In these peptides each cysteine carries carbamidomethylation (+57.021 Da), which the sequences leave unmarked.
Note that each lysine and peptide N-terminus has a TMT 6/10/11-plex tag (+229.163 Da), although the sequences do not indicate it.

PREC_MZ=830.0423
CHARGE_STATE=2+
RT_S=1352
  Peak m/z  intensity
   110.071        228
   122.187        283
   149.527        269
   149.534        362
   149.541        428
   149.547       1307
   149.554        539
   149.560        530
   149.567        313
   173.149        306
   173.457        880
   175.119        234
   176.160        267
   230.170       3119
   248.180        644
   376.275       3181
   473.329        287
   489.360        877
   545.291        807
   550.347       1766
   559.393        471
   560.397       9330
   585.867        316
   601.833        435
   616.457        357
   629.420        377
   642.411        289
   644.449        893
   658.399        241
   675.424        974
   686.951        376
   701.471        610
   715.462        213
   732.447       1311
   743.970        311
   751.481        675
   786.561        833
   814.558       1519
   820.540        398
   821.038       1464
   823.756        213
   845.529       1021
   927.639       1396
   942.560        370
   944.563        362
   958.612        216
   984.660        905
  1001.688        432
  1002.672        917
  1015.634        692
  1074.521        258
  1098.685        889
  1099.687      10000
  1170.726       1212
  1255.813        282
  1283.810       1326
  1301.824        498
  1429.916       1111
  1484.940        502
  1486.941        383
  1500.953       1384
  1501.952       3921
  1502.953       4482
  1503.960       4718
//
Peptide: GKGILGN[Deamidated]AIK
Chance of being right: 99%
Monoisotopic mass: 1658.0699 Da
Matched intensity: 59%
Bond coverage: 9 of 9
Protein: Phospholipid hydroperoxide glutathione peroxidase GPX4 (GPX4, P36969)
Taxon: Homo sapiens
Neutral mass: 1658.070 Da
Residues whose order the peaks leave open: none
Identified fragments:
376.275,y1
489.360,y2
560.397,y3
675.424,y4
732.447,y5
845.529,y6
958.612,y7
1015.634,y8
686.951,y9^2
644.449,b2
701.471,b3
814.558,b4
927.639,b5
984.660,b6
1099.687,b7
550.347,b7^2
1170.726,b8
585.867,b8^2
1283.810,b9
642.411,b9^2
658.399,y4-17
616.457,a2
786.561,a4
1255.813,a9
821.038,precursor-18^2
230.170,tag ion

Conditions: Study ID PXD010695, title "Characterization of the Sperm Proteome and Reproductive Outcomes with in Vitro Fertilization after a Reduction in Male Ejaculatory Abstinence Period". Species of origin: Homo sapiens. Experimental condition: material: sperm from semen; clinical group: normal. The digesting enzyme was trypsin. Instrument: Orbitrap Fusion; fragmentation: HCD.